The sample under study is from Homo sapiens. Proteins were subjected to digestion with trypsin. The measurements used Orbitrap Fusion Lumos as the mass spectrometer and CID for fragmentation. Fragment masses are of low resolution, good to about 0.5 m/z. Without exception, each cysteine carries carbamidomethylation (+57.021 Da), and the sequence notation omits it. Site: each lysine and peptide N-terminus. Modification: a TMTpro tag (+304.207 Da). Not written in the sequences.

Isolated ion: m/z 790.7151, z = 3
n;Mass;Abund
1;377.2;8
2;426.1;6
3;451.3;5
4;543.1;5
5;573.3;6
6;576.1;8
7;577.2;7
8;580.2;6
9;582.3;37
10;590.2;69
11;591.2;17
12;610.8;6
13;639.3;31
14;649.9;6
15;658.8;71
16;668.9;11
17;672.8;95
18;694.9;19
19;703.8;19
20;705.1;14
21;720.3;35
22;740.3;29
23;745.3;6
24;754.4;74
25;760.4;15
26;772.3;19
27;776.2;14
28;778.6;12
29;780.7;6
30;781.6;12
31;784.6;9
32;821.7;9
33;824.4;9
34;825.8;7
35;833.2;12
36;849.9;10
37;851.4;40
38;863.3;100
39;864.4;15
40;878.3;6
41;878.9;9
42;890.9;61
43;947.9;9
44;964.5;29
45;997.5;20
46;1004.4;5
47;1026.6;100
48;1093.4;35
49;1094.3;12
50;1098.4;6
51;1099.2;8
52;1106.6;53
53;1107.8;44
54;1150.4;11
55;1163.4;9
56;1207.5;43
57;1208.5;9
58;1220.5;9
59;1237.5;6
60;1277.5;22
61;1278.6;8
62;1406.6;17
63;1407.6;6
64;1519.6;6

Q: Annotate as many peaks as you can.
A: y3 at 377.2, y5 at 590.2, y6 at 705.1, y8 at 863.3, y9 at 1026.6, y10 at 1163.4, y10++ at 582.3, y11 at 1220.5, y11++ at 610.8, y12 at 1277.5, y12++ at 639.3, y13 at 1406.6, y13++ at 703.8, y14 at 1519.6, y14++ at 760.4, y15++ at 825.8, b4 at 720.3, b5 at 851.4, b5++ at 426.1, b6 at 964.5, b7 at 1093.4, b8 at 1150.4, b9 at 1207.5, b10++ at 672.8, b11++ at 754.4, b15++ at 947.9, b16++ at 997.5, b18++ at 1098.4, y13-H2O++ at 694.9, b11-H2O++ at 745.3, b12-H2O++ at 780.7, b13-H2O++ at 824.4, b13++ or b5-H2O at 833.2, b14++ or y16++ at 890.9, prec-H2O+++ at 784.6, y8 isotope at 864.4, b7 isotope at 1094.3, b9 isotope at 1208.5, y12 isotope at 1278.6, y13 isotope at 1407.6

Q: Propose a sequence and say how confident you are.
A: TGQEMIEGGHYASDNVTTR
Conf.: 99%

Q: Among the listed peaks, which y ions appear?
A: y3, y5, y6, y8, y9, y10, y11, y12, y13, y14 and y15.

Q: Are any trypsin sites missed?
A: Zero missed sites.

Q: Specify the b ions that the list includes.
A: b4, b5, b6, b7, b8, b9, b10, b11, b15, b16 and b18.

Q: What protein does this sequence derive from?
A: Spectrin alpha chain, erythrocytic 1 (SPTA1, P02549), residues 643 to 661.